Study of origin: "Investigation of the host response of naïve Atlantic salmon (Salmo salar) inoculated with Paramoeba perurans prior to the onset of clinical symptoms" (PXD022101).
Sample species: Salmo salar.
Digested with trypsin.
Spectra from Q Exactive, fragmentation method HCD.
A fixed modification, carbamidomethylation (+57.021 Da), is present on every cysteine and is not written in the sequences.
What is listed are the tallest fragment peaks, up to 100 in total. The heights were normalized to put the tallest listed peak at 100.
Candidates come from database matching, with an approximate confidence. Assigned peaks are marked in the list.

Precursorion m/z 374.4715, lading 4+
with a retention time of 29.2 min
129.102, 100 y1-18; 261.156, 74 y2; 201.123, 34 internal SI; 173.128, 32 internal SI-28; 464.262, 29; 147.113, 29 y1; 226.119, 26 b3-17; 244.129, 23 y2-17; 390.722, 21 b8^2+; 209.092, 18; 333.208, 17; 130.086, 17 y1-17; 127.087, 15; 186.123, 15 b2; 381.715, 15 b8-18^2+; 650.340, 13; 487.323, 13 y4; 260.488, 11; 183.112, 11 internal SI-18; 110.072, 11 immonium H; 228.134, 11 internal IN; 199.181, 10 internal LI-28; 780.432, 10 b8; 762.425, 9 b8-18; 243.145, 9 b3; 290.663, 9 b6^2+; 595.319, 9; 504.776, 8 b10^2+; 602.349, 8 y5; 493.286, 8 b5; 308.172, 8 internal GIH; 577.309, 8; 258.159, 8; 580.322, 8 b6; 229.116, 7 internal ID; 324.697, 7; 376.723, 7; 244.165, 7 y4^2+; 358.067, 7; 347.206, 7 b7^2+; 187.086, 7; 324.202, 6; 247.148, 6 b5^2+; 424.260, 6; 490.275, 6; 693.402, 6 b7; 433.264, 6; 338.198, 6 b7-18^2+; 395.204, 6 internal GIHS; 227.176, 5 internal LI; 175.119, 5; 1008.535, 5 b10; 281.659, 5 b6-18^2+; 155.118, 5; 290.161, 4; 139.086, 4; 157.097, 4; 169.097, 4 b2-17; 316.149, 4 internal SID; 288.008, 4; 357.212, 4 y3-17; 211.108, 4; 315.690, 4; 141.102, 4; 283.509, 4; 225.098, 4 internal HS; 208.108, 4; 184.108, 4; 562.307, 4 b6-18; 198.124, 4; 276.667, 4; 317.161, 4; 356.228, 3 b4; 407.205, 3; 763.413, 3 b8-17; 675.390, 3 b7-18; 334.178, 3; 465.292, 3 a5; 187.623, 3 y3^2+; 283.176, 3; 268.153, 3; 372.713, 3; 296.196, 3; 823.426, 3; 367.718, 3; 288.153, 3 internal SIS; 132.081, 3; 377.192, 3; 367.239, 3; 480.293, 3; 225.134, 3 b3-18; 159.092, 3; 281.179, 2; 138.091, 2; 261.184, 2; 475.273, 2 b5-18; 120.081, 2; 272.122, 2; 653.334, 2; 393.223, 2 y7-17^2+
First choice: GKGIHSISIDLINK (secure)
Mods: none
Formula: C66H115N19O20
Explained intensity: 68%
Bond coverage: 12 of 13
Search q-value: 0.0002
Observed mass: 1493.857 Da
Order not shown by the fragments: G1-K2